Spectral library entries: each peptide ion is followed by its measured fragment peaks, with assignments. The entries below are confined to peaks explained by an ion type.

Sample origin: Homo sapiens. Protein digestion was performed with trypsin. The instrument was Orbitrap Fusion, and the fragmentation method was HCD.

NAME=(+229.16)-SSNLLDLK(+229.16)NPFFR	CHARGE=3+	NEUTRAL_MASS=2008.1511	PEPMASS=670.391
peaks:
120.08 [20%] [immonium F]
175.12 [30%] [y(1)]
230.17 [40%] [intact tag]
518.28 [17%] [b(3)]
549.28 [9%] [y(4)-NH3]
566.31 [15%] [y(4)]
575.85 [100%] [y(7)++]
631.36 [24%] [b(4)]
663.33 [9%] [y(5)-NH3]
664.39 [12%] [p-H2O+++]
664.72 [21%] [p-NH3+++]
665.42 [24%] [b(8)++]
680.35 [10%] [y(5)]
722.43 [36%] [b(9)++]
744.44 [8%] [b(5)]
844.50 [19%] [b(11)++]
846.99 [11%] [y(12)++]
859.47 [72%] [b(6)]
918.02 [21%] [b(12)++]
Chance of being right: 99%